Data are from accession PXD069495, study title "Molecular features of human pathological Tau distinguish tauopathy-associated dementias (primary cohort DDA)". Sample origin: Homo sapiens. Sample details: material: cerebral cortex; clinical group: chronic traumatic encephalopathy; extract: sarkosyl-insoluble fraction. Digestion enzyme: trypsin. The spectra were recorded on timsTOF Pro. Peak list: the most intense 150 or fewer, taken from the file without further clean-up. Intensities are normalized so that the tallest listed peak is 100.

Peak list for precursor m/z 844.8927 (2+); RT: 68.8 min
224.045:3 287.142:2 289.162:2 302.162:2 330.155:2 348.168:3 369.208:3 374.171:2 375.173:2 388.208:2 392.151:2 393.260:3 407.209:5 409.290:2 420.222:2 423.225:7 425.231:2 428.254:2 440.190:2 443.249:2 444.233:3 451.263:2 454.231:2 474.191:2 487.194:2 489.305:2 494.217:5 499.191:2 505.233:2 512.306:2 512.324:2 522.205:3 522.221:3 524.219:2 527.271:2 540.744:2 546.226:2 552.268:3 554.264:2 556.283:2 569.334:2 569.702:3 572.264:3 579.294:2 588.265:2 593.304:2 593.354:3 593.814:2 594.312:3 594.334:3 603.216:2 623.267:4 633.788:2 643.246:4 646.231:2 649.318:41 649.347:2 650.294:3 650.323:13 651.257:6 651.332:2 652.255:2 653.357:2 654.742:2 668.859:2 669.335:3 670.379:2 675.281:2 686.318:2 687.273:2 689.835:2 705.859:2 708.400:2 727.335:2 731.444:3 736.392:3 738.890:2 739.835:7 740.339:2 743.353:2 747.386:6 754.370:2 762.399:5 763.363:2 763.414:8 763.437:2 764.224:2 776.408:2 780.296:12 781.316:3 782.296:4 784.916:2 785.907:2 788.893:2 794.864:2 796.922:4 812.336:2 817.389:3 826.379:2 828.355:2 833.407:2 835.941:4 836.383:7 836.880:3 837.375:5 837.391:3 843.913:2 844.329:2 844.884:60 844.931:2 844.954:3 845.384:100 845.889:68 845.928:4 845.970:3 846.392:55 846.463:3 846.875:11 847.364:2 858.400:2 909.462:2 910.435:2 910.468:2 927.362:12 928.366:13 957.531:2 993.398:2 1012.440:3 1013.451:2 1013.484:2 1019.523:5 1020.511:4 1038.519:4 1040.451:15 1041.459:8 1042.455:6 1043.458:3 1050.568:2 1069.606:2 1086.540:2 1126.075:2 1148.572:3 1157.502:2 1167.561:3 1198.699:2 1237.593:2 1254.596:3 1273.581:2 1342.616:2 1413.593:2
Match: (pyro)-QVHC(pam)EEFIPEFEK
Probability correct: 99%
Modifications: cyclisation to pyroglutamate on the N-terminus and propionamide on C4
Molecular formula: C77H109N17O24S
Monoisotopic mass: 1687.7552 Da
Precursor mass error: +9.3 ppm
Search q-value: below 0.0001
Protein match: Tubulin--tyrosine ligase-like protein 12 (TTLL12, Q14166)
Taxon: Homo sapiens
Annotation:
330.155 → b3-H2O
348.168 → b3
374.171 → internal PEF
423.225 → y3
494.217 → a4
522.205 → b4
552.268 → y4
633.788 → b10++
649.318 → y5
650.323 → y5 iso1
651.257 → b5
651.332 → y5 iso2
652.255 → b5 iso1
739.835 → y11++
740.339 → y11++ iso1
762.399 → y6
780.296 → b6
836.383 → precursor-NH3++
836.880 → precursor-NH3++ iso1
837.375 → precursor-NH3++ iso2
844.884 → precursor++
845.384 → precursor++ iso1
845.889 → precursor++ iso2
846.392 → precursor++ iso3
909.462 → y7
927.362 → b7
928.366 → b7 iso1
1020.511 → y8-H2O
1038.519 → y8
1040.451 → b8
1041.459 → b8 iso1
1042.455 → b8 iso2
1043.458 → b8 iso3
1167.561 → y9
1413.593 → b11